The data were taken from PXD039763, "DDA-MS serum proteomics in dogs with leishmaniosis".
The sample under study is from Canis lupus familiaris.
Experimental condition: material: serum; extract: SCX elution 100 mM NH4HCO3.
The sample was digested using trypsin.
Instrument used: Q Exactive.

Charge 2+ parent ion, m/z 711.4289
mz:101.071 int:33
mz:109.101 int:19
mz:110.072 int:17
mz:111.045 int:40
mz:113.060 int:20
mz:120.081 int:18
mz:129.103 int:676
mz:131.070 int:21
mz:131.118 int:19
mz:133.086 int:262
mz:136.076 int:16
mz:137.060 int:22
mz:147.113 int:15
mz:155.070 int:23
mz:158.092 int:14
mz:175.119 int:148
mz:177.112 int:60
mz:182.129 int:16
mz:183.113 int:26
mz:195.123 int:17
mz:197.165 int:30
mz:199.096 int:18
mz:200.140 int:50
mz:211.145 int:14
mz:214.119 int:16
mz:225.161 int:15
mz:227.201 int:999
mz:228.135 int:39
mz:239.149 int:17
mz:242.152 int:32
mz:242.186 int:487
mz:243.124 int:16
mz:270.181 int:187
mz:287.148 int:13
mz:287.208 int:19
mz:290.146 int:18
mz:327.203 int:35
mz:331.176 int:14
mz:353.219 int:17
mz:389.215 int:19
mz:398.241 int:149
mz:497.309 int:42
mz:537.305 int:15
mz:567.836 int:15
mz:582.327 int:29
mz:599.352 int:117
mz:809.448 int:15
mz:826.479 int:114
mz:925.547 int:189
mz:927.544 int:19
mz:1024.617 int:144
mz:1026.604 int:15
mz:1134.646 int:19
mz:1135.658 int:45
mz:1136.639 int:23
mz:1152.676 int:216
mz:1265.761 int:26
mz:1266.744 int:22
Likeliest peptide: [+57.0215]-VLQVVNLPIVDR
Posterior probability: 85%
PTMs: carbamidomethylation on the N-terminus
Formula: C64H112N18O18
Error: +2.1 ppm
Intensity explained: 60%
Cleavages seen: 9 of 11
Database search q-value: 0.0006
Protein match: Prothrombin (F2, A0A8C0SEK6)
Residues: 536-547
Organism: Canis lupus
Annotated peaks: 101.071 -> imm. Q, 129.103 -> a1, 158.092 -> y1-NH3, 175.119 -> y1, 200.140 -> int. QV-CO, 211.145 -> int. LP, 214.119 -> int. VN, 228.135 -> int. QV, 242.152 -> int. LQ, 242.186 -> a2, 270.181 -> b2, 290.146 -> y2, 327.203 -> int. QVV, 389.215 -> y3, 398.241 -> b3, 497.309 -> b4, 567.836 -> y10-H2O^2, 582.327 -> y5-NH3, 599.352 -> y5, 809.448 -> y7-NH3, 826.479 -> y7, 925.547 -> y8, 1024.617 -> y9, 1135.658 -> y10-NH3, 1152.676 -> y10, 1265.761 -> y11